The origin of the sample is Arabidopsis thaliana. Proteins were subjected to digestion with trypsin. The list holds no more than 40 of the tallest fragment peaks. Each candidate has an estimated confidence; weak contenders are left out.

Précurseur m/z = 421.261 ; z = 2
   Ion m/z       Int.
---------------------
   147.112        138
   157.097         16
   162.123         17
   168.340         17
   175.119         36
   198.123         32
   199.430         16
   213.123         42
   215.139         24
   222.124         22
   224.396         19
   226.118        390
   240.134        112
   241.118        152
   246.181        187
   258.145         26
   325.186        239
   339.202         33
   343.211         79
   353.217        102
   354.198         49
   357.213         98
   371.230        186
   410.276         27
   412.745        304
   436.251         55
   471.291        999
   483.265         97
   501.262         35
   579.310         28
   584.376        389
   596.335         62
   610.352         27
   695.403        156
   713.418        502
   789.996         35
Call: KEIPQVK - 99%
Elemental formula: C38H68N10O11; Calculated monoisotopic mass: 840.5069 Da; Matched intensity: 88%; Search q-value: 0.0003; Source protein: Large ribosomal subunit protein eL6x (RPL6C, Q9C9C5); Protein positions: 185-191; Species: Arabidopsis thaliana; Residues whose order the peaks leave open: P4-Q5
Assignments: y1 +K 147.112, y2 +V 246.181, y4 +PQ 471.291, y5 +I 584.376, y6 +E 713.418, y6^2+ 357.213, b2 +KE 258.145, b3 +I 371.230, b5 +PQ 596.335, b6 +V 695.403, b2-H2O 240.134, b2-NH3 241.118, b3-H2O 353.217, b3-NH3 354.198, b5-NH3 579.310, b6-H2O^2+ 339.202, precursor-NH3^2+ 412.745, internal PQ-CO 198.123, internal PQ 226.118, internal PQV 325.186